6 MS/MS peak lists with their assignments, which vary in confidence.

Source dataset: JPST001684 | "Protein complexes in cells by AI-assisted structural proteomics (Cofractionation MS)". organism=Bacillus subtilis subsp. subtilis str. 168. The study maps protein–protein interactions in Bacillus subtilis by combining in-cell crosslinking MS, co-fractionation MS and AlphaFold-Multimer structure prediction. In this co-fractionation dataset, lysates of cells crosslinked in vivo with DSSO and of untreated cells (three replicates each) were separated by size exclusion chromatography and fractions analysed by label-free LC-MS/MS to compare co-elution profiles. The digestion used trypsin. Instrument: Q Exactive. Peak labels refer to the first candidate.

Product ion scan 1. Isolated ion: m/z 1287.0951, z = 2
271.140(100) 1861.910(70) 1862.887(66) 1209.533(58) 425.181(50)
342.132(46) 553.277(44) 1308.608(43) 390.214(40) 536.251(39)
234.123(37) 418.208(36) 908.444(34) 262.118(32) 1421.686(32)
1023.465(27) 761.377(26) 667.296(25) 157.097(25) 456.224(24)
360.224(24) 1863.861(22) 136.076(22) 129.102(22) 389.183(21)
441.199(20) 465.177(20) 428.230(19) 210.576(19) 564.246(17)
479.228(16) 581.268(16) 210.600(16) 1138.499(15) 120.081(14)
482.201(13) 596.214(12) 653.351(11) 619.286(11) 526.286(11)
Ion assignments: no assignments
Best candidate: none found

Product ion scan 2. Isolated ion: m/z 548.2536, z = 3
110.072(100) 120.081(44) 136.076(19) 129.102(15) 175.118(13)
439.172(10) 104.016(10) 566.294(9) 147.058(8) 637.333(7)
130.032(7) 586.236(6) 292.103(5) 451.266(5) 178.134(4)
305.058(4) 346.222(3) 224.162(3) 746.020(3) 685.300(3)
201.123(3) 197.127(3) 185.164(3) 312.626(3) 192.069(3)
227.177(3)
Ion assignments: 110.072 (immonium H); 120.081 (immonium F); 136.076 (immonium Y); 175.118 (y1); 292.103 (b3); 439.172 (b4); 451.266 (y3); 566.294 (y4); 586.236 (b5); 637.333 (y5); 685.300 (b6)
Best candidate: N[-17.0265]GHFFVFC[+71.0371]ADLYR
Estimated confidence: low

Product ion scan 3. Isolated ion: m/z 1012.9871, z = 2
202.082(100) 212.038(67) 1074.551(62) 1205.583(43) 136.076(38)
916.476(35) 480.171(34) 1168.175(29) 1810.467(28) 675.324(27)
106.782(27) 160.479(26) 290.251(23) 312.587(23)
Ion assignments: no assignments
Best candidate: not identified

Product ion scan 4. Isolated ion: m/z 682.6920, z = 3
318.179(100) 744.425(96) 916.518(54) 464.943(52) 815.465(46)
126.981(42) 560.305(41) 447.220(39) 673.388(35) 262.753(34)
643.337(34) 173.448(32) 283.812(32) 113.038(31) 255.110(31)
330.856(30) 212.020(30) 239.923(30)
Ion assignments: 318.179 (y2); 447.220 (y3); 560.305 (y4); 643.337 (b6); 673.388 (y5); 744.425 (y6); 815.465 (y7); 916.518 (y8)
Best candidate: LSDVDLLSSAETAALLEE[+14.0157]R
Estimated confidence: very low
Runners-up: LSDVDLLSSAETAALLE[+14.0157]ER (very low)
Positional isomers that this scan does not fully resolve.

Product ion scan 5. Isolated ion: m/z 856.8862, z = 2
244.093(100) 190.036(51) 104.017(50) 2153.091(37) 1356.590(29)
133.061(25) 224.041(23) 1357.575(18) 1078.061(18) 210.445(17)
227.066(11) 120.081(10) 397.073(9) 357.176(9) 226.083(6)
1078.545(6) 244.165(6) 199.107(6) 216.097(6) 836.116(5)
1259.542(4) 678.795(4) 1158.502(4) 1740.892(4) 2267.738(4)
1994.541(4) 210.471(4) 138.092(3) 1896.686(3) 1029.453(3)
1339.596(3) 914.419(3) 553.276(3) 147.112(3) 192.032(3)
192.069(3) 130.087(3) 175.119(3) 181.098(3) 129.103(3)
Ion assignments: 120.081 (immonium F); 129.103 (y1-H2O); 130.087 (y1-NH3); 147.112 (y1); 216.097 (a2); 226.083 (b2-H2O); 227.066 (b2-NH3); 244.093 (b2); 357.176 (b3); 678.795 (y11++); 914.419 (y7); 1029.453 (y8); 1158.502 (y9); 1259.542 (y10); 1356.590 (y11)
Best candidate: DQLPTEDE[+14.0157]QFDAYK
Estimated confidence: low
Runners-up: DQLPTEDEQFD[+14.0157]AYK (very low)
Positional isomers that this scan does not fully resolve.

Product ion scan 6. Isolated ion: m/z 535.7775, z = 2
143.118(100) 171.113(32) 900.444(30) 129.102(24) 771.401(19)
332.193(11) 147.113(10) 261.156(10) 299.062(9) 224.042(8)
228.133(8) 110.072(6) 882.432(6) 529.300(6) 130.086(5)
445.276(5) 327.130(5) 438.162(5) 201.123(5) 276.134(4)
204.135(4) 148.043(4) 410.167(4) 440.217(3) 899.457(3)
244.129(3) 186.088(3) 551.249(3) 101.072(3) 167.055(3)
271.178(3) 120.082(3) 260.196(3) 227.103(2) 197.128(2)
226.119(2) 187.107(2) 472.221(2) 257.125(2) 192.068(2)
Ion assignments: 129.102 (y1-H2O); 130.086 (y1-NH3); 143.118 (a2); 147.113 (y1); 171.113 (b2); 186.088 (int AN); 244.129 (y2-NH3); 261.156 (y2); 327.130 (int GN[-17.0265]TA); 332.193 (y3); 445.276 (y4); 771.401 (y8); 882.432 (y9-H2O); 900.444 (y9)
Best candidate: AVEGN[-17.0265]TALANK
Estimated confidence: medium